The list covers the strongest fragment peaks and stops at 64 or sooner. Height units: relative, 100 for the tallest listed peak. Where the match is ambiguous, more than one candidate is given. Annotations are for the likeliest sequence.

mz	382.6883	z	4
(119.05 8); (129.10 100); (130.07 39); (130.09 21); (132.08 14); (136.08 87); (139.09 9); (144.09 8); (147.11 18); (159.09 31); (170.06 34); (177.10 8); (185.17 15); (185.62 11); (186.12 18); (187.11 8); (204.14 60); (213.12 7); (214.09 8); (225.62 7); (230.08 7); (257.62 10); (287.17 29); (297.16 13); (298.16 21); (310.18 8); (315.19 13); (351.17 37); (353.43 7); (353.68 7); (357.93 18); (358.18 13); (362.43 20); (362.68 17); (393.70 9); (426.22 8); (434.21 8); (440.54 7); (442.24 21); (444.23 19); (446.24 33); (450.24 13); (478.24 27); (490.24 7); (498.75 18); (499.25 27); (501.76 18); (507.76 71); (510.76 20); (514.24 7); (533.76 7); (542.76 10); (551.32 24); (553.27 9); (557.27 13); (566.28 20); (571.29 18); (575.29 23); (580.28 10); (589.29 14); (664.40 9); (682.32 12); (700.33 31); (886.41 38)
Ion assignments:
- y1-H2O, 129.10
- imm Y, 136.08
- b8^2+, 507.76
- y2, 204.14
- y3, 351.17
- y8-CH4SO^2+, 446.24
- imm W, 159.09
- y3-CH4SO, 287.17
- b8-NH3^2+, 499.25
- y8^2+, 478.24
- int GRID, 442.24
- b2-NH3, 298.16
- y1-NH3, 130.09
- y9-CH4SO^2+, 510.76
- b3, 444.23
- y1, 147.11
- y2-H2O, 186.12
- b8-H2O^2+, 498.75
- b9^2+, 589.29
- b2, 315.19
- b7^2+, 450.24
- b9-H2O^2+, 580.28
- y4^2+, 257.62
- y9^2+, 542.76
- b6^2+, 393.70
- y2-NH3, 187.11
- b3-H2O, 426.22
- y9-H2O^2+, 533.76
- y4, 514.24
- y4-CH4SO^2+, 225.62
Peptide call: KWEEGRIDYM[Oxidation]GK, probability 99%
PTMs: oxidation on M10
Calculated mass: 1526.7188 Da
Mass error: +3.5 ppm
Explained intensity: 60%
Bond coverage: 9 of 11
From protein: Glycogenin-2 (GYG2, O15488)
Position in protein: 475-486
Order taken from the database: K1-W2, G5-R6

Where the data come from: Taxon: Homo sapiens. Digestion protease: trypsin. The peptide ions were fragmented by HCD.